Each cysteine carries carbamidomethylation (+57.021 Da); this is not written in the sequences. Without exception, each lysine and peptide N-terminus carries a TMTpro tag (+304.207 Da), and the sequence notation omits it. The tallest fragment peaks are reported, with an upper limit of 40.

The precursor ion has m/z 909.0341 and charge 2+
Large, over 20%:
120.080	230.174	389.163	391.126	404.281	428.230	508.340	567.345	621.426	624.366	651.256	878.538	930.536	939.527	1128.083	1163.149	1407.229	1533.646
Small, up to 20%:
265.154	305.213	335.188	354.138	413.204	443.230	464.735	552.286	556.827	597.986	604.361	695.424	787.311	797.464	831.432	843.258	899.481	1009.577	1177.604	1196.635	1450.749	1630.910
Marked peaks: 508.340 (y2) | 621.426 (y3) | 878.538 (y5) | 1009.577 (y6) | 404.281 (b1) | 567.345 (b2) | 624.366 (b3) | 939.527 (b6) | 1196.635 (b8) | 389.163 (internal MWA) | 428.230 (internal WALG) | 305.213 (cleaved tag)
Best hit: VYGALMWALGK (confidence 99%)
Modified residues: only the fixed ones
Calculated mass: 1816.0566 Da
Error: -1.6 ppm
Bond coverage: 7 of 10
Precursor neutral mass: 1816.054 Da
Order not shown by the fragments: A4-L5, W7-A8, G10-K11

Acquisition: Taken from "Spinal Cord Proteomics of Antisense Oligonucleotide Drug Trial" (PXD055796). The sample was sourced from Homo sapiens. Post-mortem spinal cord tissue from C9orf72 ALS patients treated with the antisense oligonucleotide BIIB078, untreated C9orf72 ALS cases and controls was profiled by global proteomics to assess target engagement and proteome changes. Samples were TMT-multiplexed in two batches, each fractionated offline by high-pH reversed-phase chromatography. Sample conditions: run type: fraction series; material: spinal cord tissue; extract: high-pH reversed-phase peptide fraction; fraction: 62. Digested with trypsin. The measurements used Orbitrap Astral as the mass spectrometer and HCD for fragmentation.